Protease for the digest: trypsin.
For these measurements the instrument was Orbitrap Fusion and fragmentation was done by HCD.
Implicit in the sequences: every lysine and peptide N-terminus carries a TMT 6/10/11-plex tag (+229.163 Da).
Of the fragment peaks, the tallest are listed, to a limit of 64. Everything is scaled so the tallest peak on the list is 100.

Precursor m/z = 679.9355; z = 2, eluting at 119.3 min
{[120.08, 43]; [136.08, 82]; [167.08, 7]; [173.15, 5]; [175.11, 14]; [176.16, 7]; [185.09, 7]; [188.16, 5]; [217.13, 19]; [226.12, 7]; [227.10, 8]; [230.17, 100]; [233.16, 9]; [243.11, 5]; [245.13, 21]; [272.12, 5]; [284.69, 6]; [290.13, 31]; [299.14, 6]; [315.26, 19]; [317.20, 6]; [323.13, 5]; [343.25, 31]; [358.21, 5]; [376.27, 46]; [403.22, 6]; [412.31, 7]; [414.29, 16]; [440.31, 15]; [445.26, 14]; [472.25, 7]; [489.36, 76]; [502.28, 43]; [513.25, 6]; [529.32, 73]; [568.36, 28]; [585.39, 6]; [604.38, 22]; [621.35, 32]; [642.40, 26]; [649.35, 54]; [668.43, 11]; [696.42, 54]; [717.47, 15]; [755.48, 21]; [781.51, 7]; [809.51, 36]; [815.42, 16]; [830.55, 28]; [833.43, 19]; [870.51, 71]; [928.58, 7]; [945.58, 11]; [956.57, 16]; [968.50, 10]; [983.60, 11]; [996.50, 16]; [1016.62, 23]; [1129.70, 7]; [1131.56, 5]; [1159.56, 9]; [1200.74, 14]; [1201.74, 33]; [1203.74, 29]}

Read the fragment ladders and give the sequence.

Given a precursor m/z of 679.9355 and a charge of 2+, the neutral mass equals 1357.856 Da.

y series (read from the C-terminus; start 19.018, water plus a proton):
y1 376.27: +357.25 = K(+229.16)
y2 489.36: +113.09 = L/I
y3 604.38: +115.02 = D
y4 717.47: +113.09 = L/I
y5 830.55: +113.08 = L/I
y6 945.58: +115.03 = D
y7 1016.62: +71.04 = A
Interval from the last y ion to the full peptide (MH+): 342.24 = L/I with the terminal +229.16

b-ion series, N-terminus onward, starting at 1.007 (a proton):
b1 343.25: +342.24 = L/I with the terminal +229.16
b2 414.29: +71.04 = A
b3 529.32: +115.03 = D
b4 642.40: +113.08 = L/I
b5 755.48: +113.08 = L/I
b6 870.51: +115.03 = D
b7 983.60: +113.09 = L/I
(MH+ - H2O) less the final b ion: 357.25 = K(+229.16)

The peptide in the match is LADLLDIK, at 1357.859 Da by calculation. Caveat: nothing in these steps tells L from I.

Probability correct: 99%
Ion assignments: 230.17 cleaved tag, 315.26 a1, 343.25 b1, 376.27 y1, 414.29 b2, 489.36 y2, 529.32 b3, 604.38 y3, 642.40 b4, 717.47 y4, 755.48 b5, 830.55 y5, 870.51 b6, 945.58 y6, 983.60 b7, 1016.62 y7